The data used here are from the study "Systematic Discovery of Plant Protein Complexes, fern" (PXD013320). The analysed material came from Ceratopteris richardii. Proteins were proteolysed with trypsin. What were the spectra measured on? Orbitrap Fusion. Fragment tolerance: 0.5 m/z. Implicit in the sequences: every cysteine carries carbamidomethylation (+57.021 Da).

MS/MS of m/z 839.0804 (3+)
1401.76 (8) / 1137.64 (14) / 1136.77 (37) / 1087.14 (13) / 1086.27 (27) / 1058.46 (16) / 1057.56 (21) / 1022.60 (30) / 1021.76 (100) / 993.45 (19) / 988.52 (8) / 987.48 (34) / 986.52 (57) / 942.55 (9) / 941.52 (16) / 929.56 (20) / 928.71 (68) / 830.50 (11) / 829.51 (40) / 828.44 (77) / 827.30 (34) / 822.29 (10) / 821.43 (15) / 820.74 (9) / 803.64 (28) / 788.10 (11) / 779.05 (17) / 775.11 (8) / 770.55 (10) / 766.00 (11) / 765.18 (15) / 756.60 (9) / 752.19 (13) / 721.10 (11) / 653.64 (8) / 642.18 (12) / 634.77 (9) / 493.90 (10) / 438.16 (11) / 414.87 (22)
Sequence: ENTEGEYSGLEHEVIPGVVESLK
Chance of being right: 0.90
PTMs: none
Molecular formula: C109H171N27O41
Calculated monoisotopic mass: 2514.2126 Da
From protein: Isopropylmalate dehydrogenase-like domain-containing protein (KP509_20G066100, A0A8T2SJX8)
Position in protein: 169-191
Protein's organism: Ceratopteris richardii
Neutral mass: 2514.219 Da
Order taken from the database: E1-N2, Y7-S8, L10-V14, P16-K23
Peak annotations:
- 1021.76: y19^2
- 828.44: y8
- 928.71: y17^2
- 829.51: y8 M+1
- 1136.77: y21^2
- 803.64: y15^2
- 1086.27: y20^2
- 414.87: y8^2
- 993.45: y18^2
- 779.05: b14-H2O^2
- 941.52: y9
- 642.18: b6-H2O
- 788.10: b14^2
- 942.55: y9 M+1
- 775.11: y14^2